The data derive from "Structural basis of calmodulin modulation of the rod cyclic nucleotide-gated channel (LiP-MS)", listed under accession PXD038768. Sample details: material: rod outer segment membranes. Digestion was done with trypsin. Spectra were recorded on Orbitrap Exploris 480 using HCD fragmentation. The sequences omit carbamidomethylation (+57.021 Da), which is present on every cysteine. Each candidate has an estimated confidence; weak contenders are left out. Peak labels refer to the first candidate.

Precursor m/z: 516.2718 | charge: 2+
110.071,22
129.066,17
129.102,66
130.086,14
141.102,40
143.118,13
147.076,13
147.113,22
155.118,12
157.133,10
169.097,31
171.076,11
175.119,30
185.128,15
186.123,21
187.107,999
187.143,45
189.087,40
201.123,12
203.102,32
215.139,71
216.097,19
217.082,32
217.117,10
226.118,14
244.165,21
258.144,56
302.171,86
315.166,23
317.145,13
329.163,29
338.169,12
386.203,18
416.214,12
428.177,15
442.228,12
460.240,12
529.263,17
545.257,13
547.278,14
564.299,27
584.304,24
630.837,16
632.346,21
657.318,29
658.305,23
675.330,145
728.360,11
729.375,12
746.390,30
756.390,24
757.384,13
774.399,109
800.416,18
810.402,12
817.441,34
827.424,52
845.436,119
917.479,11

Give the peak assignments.
187.11 y2, 258.14 y3, 460.24 b4, 675.33 b6, 338.17 b6 2+, 774.40 b7, 845.44 b8, 169.10 y2-H2O, 442.23 b4-H2O, 529.26 b5-H2O, 657.32 b6-H2O, 658.31 b6-NH3, 329.16 b6-H2O 2+, 756.39 b7-H2O, 827.42 b8-H2O, 817.44 a8, 171.08 TS-H2O internal, 189.09 TS internal, 216.10 SQ internal, 315.17 SQV internal, 317.15 TSQ internal, 386.20 SQVA internal, 416.21 TSQV internal

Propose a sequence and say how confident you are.
KTETSQVAPA
How sure: 0.99

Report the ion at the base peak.
That's y2 at m/z 187.107, in other words the last 2 residues (PA), charge 1+.

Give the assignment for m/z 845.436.
At m/z 845.436: b8, corresponding to the first 8 residues (KTETSQVA), charge 1+.